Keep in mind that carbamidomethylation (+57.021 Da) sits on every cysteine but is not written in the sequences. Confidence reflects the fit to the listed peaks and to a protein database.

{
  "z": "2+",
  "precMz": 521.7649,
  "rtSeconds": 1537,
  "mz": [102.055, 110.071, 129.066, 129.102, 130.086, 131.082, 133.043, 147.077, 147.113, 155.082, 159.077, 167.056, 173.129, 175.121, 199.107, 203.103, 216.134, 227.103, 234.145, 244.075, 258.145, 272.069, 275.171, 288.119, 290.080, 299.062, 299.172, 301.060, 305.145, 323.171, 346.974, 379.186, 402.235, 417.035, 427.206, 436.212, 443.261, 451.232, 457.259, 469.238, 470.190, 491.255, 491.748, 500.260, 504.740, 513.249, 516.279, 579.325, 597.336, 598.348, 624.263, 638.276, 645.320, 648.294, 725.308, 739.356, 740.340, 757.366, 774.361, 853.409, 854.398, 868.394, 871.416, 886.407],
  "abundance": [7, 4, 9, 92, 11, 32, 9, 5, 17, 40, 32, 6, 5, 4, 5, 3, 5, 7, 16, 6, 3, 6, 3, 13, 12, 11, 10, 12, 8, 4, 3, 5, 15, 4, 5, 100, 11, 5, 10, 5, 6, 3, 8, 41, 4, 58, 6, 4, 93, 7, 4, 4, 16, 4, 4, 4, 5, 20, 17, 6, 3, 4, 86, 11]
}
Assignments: 102.055 imm E, 129.102 y1-H2O, 130.086 y1-NH3, 147.113 y1, 216.134 y2-H2O, 234.145 y2, 402.235 y4, 427.206 y8-H2O++, 436.212 y8++, 470.190 internal PEEN, 513.249 precursor-NH3++, 516.279 y5, 624.263 b5-NH3, 638.276 internal PEENPA, 645.320 y6, 774.361 y7, 853.409 y8-H2O, 871.416 y8
Peptide candidates:
#1 [Carbamyl]-KPEENPASK 99%
Modifications: carbamylation on the N-terminus; Formula: C43H71N13O17; Theoretical neutral mass: 1041.5091 Da; Error: +5.9 ppm; Share of listed intensity explained: 48%; Protein match: Eukaryotic translation initiation factor 4B (EIF4B, P23588); Taxon: Homo sapiens; Measured neutral mass: 1041.515 Da

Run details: Organism of origin: Homo sapiens. Recorded for this sample: material: cell line; strain: SNU119. The proteins underwent trypsin digestion. Fragment ions were generated by HCD.